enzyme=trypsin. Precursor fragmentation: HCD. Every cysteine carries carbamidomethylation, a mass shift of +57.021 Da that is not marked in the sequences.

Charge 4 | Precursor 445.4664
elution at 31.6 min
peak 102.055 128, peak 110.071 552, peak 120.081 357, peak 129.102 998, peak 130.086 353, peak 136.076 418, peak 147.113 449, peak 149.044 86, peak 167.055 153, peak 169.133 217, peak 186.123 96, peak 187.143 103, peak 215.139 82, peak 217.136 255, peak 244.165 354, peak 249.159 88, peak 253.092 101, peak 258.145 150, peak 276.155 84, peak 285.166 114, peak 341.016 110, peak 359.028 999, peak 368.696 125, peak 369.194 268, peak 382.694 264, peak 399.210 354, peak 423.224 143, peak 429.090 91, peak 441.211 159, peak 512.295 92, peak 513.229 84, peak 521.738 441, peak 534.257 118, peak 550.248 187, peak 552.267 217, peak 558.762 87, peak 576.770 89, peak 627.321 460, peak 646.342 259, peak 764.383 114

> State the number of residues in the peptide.
Number of residues: 14.

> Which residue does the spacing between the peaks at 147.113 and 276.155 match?
The difference is 129.042, which corresponds to glutamate (E), residue mass 129.043.

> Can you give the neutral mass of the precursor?
From (m/z − 1.00728) × 4 we get 1777.836 Da.

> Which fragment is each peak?
immonium E at 102.06; immonium H at 110.07; immonium F at 120.08; y1-H2O at 129.10; y1-NH3 at 130.09; immonium Y at 136.08; y1 at 147.11; int GK at 186.12; int DH at 253.09; y2-H2O at 258.15; y2 at 276.16; b2 at 285.17; y6(2+) at 369.19; b6(2+) at 382.69; b3 at 399.21; y3 at 423.22; precursor-NH3(4+) at 441.21; b4 at 512.30; b8-NH3(2+) at 513.23; b8(2+) at 521.74; y4-H2O at 534.26; b9(2+) at 550.25; y4 at 552.27; y9(2+) at 576.77; b5 at 627.32; b6 at 764.38

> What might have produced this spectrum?
RQNLDHYN[+0.9840]GKEFEK - fairly confident, 95%

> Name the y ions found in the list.
y1, y2, y3, y4, y6 and y9.